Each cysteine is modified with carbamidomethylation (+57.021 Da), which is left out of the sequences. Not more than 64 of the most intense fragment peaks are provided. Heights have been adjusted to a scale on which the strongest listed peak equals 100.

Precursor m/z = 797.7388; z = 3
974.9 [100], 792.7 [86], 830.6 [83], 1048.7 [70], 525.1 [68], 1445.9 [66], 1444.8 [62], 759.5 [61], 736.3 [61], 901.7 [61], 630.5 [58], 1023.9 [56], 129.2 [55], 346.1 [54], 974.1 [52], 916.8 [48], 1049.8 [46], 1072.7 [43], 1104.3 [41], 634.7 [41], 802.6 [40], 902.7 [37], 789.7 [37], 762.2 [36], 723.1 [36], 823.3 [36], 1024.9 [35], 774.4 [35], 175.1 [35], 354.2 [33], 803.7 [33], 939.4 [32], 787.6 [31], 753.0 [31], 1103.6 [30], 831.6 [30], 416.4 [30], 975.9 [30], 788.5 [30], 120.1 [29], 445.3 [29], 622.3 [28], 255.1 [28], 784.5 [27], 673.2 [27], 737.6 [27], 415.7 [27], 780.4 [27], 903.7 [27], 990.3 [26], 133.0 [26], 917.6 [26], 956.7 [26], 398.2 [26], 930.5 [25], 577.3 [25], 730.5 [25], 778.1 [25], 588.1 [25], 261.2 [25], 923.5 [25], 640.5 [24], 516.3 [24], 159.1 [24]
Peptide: ANCVDSTAKPEAVFAAEVDKLR (0.99)
PTMs: only the fixed ones
Molecular formula: C102H167N29O35S
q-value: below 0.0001
Measured neutral mass: 2390.195 Da
Peak annotations: 120.1 = immonium F, 175.1 = y1, 346.1 = b3, 398.2 = y3-H2O, 415.7 = y7²⁺, 416.4 = y3, 445.3 = b4, 525.1 = y9²⁺ or y14³⁺, 630.5 = y5, 723.1 = y13²⁺, 736.3 = y20³⁺, 759.5 = y6, 774.4 = y21³⁺, 778.1 = y14-H2O²⁺, 830.6 = y7, 831.6 = y7 iso1, 901.7 = y8, 902.7 = y8 iso1, 916.8 = y17²⁺, 930.5 = b9-NH3, 974.1 = y18²⁺, 1023.9 = y19²⁺, 1048.7 = y9, 1049.8 = y9 iso1, 1103.6 = y20²⁺, 1444.8 = y13, 1445.9 = y13 iso1

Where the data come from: The sample under study is from Toxoplasma gondii. Proteolytic enzyme: trypsin. Instrument: Orbitrap Eclipse. MS2 resolution: low (0.5 m/z tolerance).